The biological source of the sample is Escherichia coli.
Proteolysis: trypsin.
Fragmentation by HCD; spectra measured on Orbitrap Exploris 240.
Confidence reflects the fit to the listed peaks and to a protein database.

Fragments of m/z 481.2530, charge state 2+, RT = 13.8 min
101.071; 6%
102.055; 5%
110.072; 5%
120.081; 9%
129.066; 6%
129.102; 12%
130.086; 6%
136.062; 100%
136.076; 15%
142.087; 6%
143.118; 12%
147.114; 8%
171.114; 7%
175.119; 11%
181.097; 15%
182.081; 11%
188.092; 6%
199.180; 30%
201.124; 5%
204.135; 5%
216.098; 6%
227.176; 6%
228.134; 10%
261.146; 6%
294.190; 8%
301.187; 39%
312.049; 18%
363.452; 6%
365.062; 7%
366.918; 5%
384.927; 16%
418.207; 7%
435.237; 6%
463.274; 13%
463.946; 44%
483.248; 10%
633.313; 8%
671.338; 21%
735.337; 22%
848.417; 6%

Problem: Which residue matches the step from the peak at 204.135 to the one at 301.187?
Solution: The residue mass of proline (P) is 97.053, which matches the gap of 97.052.

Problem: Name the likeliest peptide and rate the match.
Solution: LLGM[Oxidation]TEPGK
Confidence: probable

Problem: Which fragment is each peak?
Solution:
ion	m/z
imm(E)	102.055
y1-H2O	129.102
y1-NH3	130.086
y1	147.114
a2	199.180
y2	204.135
b2	227.176
y3	301.187
y7-CH4SO	671.338
y7	735.337
y8	848.417

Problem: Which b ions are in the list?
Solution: b2.

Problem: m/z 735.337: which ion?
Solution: The ion y7 gives the peak at m/z 735.337; it corresponds to the last 7 residues (GMTEPGK), charge 1+.